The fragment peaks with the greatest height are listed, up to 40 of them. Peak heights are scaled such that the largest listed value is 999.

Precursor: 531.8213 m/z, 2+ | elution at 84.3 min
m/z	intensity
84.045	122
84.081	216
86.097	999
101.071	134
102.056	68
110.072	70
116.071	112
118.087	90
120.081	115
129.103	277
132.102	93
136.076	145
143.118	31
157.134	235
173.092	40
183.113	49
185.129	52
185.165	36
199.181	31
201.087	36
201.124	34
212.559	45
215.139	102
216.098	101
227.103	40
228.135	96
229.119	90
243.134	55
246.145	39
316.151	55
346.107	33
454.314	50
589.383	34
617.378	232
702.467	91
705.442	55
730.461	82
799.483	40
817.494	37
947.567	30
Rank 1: RLLAYISQV
Probability: 99%
Alternatives: none in contention
Molecular formula: C49H83N13O13 | Explained intensity: 65% | Backbone bonds with an ion: 5 of 8 | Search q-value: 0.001 | Protein match: Short transient receptor potential channel 4-associated protein (TRPC4AP, Q8TEL6) | Neutral mass: 1061.628 Da
Peak assignments: Imm-Q-NH3 (84.045), Imm-L/I (86.097), Imm-Q (101.071), y1 (118.087), Imm-Y (136.076), LA-CO internal (157.134), IS-H2O internal (183.113), LA internal (185.129), IS internal (201.124), SQ internal (216.098), y2-H2O (228.135), y2-NH3 (229.119), y2 (246.145), y3-NH3 (316.151), b4 (454.314), a5 (589.383), b5 (617.378), a6 (702.467), b6 (730.461), b7-H2O (799.483), b7 (817.494)

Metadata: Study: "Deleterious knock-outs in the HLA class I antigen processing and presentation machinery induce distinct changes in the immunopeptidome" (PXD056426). Organism: Homo sapiens. Sample details: strain: HAP1; material: cultured cells; extract: HLA class I immunopeptides (W6/32 immunoprecipitation). These peptides were analyzed without prior protease digestion. Which instrument and fragmentation? Q Exactive HF and HCD.